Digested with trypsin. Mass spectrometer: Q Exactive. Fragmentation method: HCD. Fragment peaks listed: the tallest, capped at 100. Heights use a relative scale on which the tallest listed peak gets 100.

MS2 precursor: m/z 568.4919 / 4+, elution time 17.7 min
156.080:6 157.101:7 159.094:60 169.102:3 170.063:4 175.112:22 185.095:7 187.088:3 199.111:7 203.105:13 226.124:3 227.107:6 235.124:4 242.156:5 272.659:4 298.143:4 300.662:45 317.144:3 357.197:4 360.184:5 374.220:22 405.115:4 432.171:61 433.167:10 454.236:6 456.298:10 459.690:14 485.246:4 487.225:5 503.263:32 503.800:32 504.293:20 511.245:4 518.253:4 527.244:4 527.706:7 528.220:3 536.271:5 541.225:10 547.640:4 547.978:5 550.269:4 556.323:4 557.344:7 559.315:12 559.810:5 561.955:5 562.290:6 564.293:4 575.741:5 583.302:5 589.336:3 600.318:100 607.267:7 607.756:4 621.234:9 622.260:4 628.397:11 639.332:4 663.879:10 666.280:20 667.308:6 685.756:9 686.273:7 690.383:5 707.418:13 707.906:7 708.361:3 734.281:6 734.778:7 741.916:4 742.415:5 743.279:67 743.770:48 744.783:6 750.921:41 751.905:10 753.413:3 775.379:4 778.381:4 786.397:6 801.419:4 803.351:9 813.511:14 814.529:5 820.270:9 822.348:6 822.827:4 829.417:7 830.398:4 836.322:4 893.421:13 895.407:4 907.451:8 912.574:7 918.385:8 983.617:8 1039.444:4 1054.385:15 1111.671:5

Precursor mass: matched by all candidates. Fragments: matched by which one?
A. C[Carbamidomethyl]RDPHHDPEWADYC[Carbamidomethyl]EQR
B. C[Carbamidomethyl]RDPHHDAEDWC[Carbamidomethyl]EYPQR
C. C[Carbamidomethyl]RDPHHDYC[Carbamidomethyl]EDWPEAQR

Answer: C

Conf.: 99%
Assignments: 374.220 is y3, 503.263 is y4, 600.318 is y5, 300.662 is y5^2, 786.397 is y6, 317.144 is b2, 432.171 is b3, 666.280 is b5, 803.351 is b6, 918.385 is b7, 459.690 is b7^2, 541.225 is b8^2, 621.234 is b9^2, 685.756 is b10^2, 743.279 is b11^2, 836.322 is b12^2, 357.197 is y3-17, 485.246 is y4-18, 583.302 is y5-17, 734.281 is b11-18^2, 199.111 is int(PE-28), 227.107 is int(PE), 298.143 is int(PEA), 405.115 is int(C[Carbamidomethyl]ED), 159.094 is immonium W, 734.778 is b11-18^2 13C